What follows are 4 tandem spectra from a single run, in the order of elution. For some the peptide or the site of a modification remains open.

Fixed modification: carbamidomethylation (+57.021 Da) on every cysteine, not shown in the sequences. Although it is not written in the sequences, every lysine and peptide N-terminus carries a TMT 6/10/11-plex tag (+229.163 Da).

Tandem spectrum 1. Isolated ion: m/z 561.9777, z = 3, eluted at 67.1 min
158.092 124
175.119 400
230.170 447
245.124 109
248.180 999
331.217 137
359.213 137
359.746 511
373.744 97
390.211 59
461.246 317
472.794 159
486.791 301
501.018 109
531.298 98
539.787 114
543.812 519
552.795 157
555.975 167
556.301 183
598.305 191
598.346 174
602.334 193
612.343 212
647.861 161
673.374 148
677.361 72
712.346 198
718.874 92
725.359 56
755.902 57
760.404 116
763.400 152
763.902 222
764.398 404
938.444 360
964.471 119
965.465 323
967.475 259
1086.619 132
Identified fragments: none made
Assignment: unassigned

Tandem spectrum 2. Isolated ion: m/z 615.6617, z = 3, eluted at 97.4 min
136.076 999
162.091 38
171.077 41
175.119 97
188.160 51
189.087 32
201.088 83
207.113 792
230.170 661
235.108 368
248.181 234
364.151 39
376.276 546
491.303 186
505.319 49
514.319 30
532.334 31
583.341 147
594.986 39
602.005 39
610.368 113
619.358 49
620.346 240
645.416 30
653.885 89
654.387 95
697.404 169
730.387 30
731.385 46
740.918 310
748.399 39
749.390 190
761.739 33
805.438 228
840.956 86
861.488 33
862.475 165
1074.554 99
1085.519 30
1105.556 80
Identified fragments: none made
Assignment: no reliable match

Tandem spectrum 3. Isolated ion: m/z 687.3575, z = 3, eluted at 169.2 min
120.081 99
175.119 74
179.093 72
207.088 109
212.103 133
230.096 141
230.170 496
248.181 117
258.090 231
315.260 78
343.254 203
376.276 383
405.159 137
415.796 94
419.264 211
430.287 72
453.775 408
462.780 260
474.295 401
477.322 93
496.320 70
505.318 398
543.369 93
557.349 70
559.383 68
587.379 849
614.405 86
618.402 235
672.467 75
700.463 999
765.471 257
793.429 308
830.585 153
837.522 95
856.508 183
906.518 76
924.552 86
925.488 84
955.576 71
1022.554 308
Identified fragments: none made
Assignment: unassigned
Several fragments fit a peptide of similar m/z: LMLLHSLPCFIEK, 3+, precursor 687.07. Ions: y1 = 376.276; b2 = 474.295; y2 = 505.318; b3 = 587.379; y3 = 618.402; b4 = 700.463; y4 = 765.471; b5 = 837.522; b6 = 924.552; y6 = 1022.554

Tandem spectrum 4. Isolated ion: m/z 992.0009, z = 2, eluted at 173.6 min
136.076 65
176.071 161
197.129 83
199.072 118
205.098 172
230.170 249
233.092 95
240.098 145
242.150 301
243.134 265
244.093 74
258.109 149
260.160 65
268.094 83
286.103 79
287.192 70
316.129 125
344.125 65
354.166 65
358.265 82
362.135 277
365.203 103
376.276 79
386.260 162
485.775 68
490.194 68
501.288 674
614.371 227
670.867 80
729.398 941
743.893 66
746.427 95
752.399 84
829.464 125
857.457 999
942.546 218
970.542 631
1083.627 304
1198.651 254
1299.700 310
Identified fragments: none made
Assignment: unknown

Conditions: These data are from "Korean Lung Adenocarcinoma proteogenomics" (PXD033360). Species: Homo sapiens. Cryo-pulverized tissue lysed in 8 M urea, reduced, alkylated, LysC/trypsin digested, TMT 10-plex labelled, high-pH reversed-phase fractionated (24 fractions), nanoLC C18 50 cm, 180 min gradient, Q Exactive DDA HCD. Recorded for this sample: material: lung tissue; clinical group: never-smoker lung adenocarcinoma without EGFR or ALK alteration; extract: tryptic peptides, high-pH reversed-phase fraction, global proteome; fraction: 10. The proteins underwent trypsin digestion. Data were collected with HCD fragmentation on Q Exactive.